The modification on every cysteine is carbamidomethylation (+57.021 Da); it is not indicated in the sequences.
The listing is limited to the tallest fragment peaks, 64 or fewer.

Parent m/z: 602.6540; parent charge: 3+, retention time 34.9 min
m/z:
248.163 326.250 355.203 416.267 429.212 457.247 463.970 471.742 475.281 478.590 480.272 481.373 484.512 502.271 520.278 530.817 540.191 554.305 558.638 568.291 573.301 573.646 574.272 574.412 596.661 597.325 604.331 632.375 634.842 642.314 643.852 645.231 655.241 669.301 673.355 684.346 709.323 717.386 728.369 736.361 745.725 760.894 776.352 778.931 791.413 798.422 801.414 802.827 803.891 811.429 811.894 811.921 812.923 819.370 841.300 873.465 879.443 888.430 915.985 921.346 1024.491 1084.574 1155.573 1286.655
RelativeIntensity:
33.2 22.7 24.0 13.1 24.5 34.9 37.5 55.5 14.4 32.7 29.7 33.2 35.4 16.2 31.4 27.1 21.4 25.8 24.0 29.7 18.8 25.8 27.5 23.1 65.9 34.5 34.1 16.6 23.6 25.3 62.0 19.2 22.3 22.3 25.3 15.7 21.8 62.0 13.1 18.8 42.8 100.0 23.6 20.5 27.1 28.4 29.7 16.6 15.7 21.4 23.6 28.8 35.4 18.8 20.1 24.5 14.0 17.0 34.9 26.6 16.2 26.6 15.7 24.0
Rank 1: ALTSFPDRAPQFAGVTK
Assignment confidence: highly likely, 90%
Modifications: none
Calculated mass: 1804.9472 Da
Precursor error: -3.9 ppm
Explained intensity: 28%
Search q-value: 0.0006
Source protein: Aminoacyl peptidase (CCNA_02753, A0A0H3C9W9)
Residues: 536-552
Protein's organism: Caulobacter vibrioides
Observed mass: 1804.940 Da
Stretches of unproven order: A1-L2, P6-F12, A13-V15, T16-K17
Peak identities: 248.163 [y2 +TK] | 475.281 [y5 +AGV] | 643.852 [y12 2+] | 717.386 [y13 2+ +F] | 760.894 [y14 2+ +S] | 811.429 [y15 2+ +T] | 520.278 [b5] | 634.842 [y12-H2O 2+] | 355.203 [b4-H2O] | 502.271 [b5-H2O] | 471.742 [b9-NH3 2+] | 596.661 [precursor-H2O 3+]

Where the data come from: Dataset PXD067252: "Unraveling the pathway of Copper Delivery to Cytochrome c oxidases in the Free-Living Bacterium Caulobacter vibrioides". The sample was prepared from Caulobacter vibrioides NA1000. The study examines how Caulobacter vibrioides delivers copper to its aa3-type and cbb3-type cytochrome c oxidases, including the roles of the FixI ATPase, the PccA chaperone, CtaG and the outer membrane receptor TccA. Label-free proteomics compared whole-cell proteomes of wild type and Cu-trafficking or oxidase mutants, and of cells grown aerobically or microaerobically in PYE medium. Sample conditions: strain: NA1000; material: whole cells. The proteins were cleaved with trypsin. Acquisition was done on timsTOF Pro.